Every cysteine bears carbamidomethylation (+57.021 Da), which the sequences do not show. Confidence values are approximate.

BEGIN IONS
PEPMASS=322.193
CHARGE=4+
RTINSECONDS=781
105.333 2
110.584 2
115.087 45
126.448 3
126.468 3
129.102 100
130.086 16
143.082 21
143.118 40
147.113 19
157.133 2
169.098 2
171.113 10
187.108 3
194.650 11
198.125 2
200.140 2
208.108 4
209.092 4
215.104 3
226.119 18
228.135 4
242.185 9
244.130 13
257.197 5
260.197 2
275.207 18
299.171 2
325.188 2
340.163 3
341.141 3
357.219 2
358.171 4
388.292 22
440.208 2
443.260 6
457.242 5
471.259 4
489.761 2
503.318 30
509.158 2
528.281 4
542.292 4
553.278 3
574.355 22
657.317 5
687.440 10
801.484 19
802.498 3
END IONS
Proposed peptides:
1) AAVDKNLADLKK [0.99]
Formula: C56H100N16O18
Monoisotopic mass: 1284.7402 Da
Matched intensity: 84%
Protein: Acid phosphatase (SMACR_08278, A0A8S8ZQB3)
Position in protein: 46-57
Stretches of unproven order: V3-K5
Explained peaks: 129.102 [y1-H2O+], 115.087 [a2+], 143.118 [AV-CO internal], 503.318 [y4+], 388.292 [y3+], 574.355 [y5+], 143.082 [b2+], 801.484 [y7+], 147.113 [y1+], 275.207 [y2+], 130.086 [y1-NH3+], 244.130 [DK internal], 194.650 [y3++], 687.440 [y6+], 171.113 [AV internal], 242.185 [LK internal], 457.242 [VDKN internal], 257.197 [y2-H2O+], 471.259 [DKNL internal], 358.171 [DKN internal], 228.135 [NL internal], 187.108 [VD-CO internal], 215.104 [VD internal], 200.140 [NL-CO internal], 299.171 [NLA internal]

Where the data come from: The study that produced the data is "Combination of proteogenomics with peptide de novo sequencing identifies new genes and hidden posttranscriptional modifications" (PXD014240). Biological source: Sordaria macrospora. Sample conditions: strain: R19027 (wild type); genotype: wild type; genome: PRJNA391581; material: mycelium; time: 7 days; medium: BMM liquid medium; method: trypsin digestion, pH 8. The digestion used trypsin.